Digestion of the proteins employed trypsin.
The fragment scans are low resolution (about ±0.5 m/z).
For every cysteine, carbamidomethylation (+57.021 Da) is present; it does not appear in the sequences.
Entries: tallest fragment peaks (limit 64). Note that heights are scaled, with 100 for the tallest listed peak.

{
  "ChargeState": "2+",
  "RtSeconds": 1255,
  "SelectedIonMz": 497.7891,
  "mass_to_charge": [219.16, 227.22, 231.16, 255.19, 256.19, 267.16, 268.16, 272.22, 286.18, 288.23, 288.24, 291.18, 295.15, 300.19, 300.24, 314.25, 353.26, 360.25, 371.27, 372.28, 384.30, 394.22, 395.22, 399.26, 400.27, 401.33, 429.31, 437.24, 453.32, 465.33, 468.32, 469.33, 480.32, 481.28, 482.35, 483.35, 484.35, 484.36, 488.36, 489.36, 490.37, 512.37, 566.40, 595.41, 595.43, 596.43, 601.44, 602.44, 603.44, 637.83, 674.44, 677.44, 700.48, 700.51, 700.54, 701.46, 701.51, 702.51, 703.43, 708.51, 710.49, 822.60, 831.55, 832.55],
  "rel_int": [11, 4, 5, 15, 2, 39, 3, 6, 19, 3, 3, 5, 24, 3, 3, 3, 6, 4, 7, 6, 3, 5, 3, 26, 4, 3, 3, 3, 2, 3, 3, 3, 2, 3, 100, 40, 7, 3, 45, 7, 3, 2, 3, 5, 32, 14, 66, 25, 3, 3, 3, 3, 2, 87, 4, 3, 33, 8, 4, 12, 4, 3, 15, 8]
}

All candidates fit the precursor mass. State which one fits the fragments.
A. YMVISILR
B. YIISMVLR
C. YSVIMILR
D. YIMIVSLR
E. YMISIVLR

A, sequence YMVISILR. Matches (b and y ions) = 8 for A, 2 for B, 5 for C, 2 for D and 4 for E.

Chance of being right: 0.98
Marked peaks: 700.51 y6 | 601.44 y5 | 488.36 y4 | 267.16 a2 | 602.44 y5 M+1 | 295.15 b2 | 831.55 y7 | 832.55 y7 M+1 | 394.22 b3 | 401.33 y3 | 288.24 y2 | 384.30 y3-NH3